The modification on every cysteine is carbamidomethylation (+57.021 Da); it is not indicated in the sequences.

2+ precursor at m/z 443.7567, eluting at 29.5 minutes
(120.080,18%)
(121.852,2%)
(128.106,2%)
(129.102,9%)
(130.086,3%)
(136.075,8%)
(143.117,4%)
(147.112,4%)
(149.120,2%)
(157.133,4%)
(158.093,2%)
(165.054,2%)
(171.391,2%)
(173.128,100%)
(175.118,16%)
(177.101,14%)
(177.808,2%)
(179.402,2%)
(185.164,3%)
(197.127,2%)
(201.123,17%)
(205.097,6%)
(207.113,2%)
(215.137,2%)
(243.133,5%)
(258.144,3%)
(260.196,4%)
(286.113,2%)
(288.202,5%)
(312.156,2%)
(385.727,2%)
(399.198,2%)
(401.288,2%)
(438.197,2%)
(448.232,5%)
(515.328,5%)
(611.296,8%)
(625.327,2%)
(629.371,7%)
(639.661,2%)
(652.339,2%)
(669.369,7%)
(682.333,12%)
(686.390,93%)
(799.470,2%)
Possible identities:
1) SLGNNLLR | very strong, 99%
PTMs: none
Calculated monoisotopic mass: 885.5032 Da
Precursor error: -4.9 ppm
Intensity explained: 66%
Bond coverage: 7 of 7
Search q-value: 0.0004
Protein match: Ribosomal protein L13 (mrpl-13, Q95QL2)
Position in protein: 116-123
Taxon: Caenorhabditis elegans
Neutral mass: 885.499 Da
Annotation:
y1 175.118
y2 288.202
y3 401.288
y4 515.328
y5 629.371
y6 686.390
y7 799.470
b2 201.123
b3 258.144
y1-17 158.093
y6-17 669.369
a2 173.128
internal GNN 286.113
internal LGNN 399.198

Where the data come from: Organism of origin: Caenorhabditis elegans. The digest was prepared with trypsin. MS2 spectra: HCD, acquired on Orbitrap Exploris 480.